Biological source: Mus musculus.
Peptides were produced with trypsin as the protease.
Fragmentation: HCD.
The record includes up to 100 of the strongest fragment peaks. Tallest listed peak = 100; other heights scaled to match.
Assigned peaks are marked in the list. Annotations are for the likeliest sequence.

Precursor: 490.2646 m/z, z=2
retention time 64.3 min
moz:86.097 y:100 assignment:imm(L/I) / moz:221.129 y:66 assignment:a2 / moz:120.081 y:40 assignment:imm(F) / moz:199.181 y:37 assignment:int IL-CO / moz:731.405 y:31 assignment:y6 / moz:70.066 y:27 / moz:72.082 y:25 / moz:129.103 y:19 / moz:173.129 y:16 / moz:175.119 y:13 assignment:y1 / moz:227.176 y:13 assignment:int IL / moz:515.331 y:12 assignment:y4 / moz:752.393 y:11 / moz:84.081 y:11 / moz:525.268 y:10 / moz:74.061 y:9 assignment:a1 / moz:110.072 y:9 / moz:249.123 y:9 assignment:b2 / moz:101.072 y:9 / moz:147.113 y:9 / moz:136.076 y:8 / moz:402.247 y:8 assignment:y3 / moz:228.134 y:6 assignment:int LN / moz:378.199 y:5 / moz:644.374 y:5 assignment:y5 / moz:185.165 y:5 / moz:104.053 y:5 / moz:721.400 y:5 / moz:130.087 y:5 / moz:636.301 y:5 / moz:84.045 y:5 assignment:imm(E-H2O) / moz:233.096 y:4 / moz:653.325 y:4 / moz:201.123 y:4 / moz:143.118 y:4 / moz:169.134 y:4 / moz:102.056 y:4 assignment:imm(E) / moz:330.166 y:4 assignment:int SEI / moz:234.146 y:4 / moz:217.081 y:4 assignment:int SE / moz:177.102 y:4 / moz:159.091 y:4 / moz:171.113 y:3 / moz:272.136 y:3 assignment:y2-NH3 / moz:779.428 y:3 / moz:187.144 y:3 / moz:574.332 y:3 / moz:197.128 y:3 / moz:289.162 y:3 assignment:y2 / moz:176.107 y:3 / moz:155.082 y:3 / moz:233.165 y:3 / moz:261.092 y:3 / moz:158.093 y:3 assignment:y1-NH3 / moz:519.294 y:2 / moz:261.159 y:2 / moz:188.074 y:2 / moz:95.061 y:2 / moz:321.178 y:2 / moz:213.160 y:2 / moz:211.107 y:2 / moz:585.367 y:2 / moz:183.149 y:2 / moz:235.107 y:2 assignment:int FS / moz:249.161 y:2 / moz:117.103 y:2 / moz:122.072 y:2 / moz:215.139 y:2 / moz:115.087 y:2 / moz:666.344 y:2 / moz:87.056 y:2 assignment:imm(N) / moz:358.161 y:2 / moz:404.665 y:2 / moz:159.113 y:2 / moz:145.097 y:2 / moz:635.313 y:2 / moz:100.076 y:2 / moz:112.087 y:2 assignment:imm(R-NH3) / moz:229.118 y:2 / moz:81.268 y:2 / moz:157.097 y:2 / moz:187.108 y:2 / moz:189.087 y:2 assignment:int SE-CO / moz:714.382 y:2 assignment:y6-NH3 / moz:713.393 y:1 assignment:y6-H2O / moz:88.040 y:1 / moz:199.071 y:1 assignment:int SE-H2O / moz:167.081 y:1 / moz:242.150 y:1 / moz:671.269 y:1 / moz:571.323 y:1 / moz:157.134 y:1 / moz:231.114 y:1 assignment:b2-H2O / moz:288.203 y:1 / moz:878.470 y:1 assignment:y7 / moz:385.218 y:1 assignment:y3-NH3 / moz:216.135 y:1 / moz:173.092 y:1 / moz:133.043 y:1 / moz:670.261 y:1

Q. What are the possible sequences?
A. TFSEILNR
Conf.: 99%

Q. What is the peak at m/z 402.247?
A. Ion y3 is the peak at m/z 402.247: the last 3 residues (LNR), charge 1+.

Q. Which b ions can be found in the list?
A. b2.